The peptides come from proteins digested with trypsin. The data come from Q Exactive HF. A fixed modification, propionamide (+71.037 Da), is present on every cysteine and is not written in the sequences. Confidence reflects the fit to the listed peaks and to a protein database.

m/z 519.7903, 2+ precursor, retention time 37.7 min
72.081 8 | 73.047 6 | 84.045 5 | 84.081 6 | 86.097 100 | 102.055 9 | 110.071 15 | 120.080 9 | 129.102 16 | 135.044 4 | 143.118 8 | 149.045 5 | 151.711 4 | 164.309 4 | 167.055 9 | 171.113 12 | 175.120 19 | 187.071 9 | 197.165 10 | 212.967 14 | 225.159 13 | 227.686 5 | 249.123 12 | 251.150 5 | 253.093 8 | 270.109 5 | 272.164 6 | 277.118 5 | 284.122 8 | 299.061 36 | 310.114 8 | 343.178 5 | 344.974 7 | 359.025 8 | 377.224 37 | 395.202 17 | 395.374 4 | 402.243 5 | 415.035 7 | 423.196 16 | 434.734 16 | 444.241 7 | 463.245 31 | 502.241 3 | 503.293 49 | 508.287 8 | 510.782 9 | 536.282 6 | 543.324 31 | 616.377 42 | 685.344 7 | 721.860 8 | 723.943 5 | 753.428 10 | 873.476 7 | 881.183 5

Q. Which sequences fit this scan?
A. LGDHITNLR (confidence 0.99)

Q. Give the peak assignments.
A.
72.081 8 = unknown | 73.047 6 = unknown | 84.045 5 = unknown | 84.081 6 = unknown | 86.097 100 = L/I immonium | 102.055 9 = unknown | 110.071 15 = H immonium | 120.080 9 = unknown | 129.102 16 = unknown | 135.044 4 = unknown | 143.118 8 = a2 | 149.045 5 = unknown | 151.711 4 = unknown | 164.309 4 = unknown | 167.055 9 = unknown | 171.113 12 = b2 | 175.120 19 = y1 | 187.071 9 = unknown | 197.165 10 = unknown | 212.967 14 = unknown | 225.159 13 = unknown | 227.686 5 = unknown | 249.123 12 = unknown | 251.150 5 = internal HI | 253.093 8 = internal DH | 270.109 5 = unknown | 272.164 6 = unknown | 277.118 5 = unknown | 284.122 8 = unknown | 299.061 36 = unknown | 310.114 8 = internal GDH | 343.178 5 = unknown | 344.974 7 = unknown | 359.025 8 = unknown | 377.224 37 = y6++ | 395.202 17 = a4 | 395.374 4 = unknown | 402.243 5 = y3 | 415.035 7 = unknown | 423.196 16 = b4 | 434.734 16 = y7++ | 444.241 7 = unknown | 463.245 31 = y8++ | 502.241 3 = unknown | 503.293 49 = y4 | 508.287 8 = a5 | 510.782 9 = precursor-H2O++ | 536.282 6 = b5 | 543.324 31 = unknown | 616.377 42 = y5 | 685.344 7 = unknown | 721.860 8 = unknown | 723.943 5 = unknown | 753.428 10 = y6 | 873.476 7 = unknown | 881.183 5 = unknown

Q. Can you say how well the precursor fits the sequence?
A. The calculated value is m/z 519.7882, and the resulting error is +4.1 ppm.

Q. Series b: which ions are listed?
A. b2, b4 and b5.

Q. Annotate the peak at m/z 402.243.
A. The ion y3 accounts for m/z 402.243: the last 3 residues (NLR), charge 1+.

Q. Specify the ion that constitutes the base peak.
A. What appears at m/z 86.097 is L/I immonium, namely the immonium ion of leucine or isoleucine.